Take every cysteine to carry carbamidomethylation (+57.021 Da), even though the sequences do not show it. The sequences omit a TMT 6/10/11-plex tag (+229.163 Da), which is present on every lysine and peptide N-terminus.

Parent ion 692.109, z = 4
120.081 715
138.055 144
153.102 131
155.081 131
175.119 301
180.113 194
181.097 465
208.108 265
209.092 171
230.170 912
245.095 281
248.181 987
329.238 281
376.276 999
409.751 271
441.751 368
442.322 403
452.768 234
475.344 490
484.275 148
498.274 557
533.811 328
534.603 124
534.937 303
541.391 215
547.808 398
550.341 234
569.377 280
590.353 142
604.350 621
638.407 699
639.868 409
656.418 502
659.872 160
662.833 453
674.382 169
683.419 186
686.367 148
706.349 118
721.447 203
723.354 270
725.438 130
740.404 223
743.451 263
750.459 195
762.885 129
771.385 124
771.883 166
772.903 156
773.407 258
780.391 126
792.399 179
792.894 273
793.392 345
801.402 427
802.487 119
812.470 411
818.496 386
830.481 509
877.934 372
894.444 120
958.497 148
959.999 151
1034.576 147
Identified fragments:
y1 +K: 376.276
y2 +V: 475.344
y3 +Y: 638.407
y5++ +PM[Oxidation]: 441.751
b6++: 498.274
b7++ +V: 547.808
b8++ +L: 604.350
b9++ +A: 639.868
b11++ +SN: 740.404
b13++ +CD: 877.934
y4-CH4SO: 721.447
y5-CH4SO: 818.496
y5-CH4SO++: 409.751
b10-H2O++: 674.382
intact tag: 230.170
Call: RQAHLCVLASNCDEPM[Oxidation]YVK
Assignment confidence: 0.90
Calculated mass: 2764.3865 Da | Matched intensity: 36% | Bonds covered: 10 of 18 | Taxon: Homo sapiens | Residues the ladder does not order: R1-C6, S10-N11, C12-D13, P15-M16

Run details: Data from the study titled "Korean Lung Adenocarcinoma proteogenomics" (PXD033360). Species sampled: Homo sapiens. Digestion was done with trypsin. The measurements used Q Exactive as the mass spectrometer and HCD for fragmentation.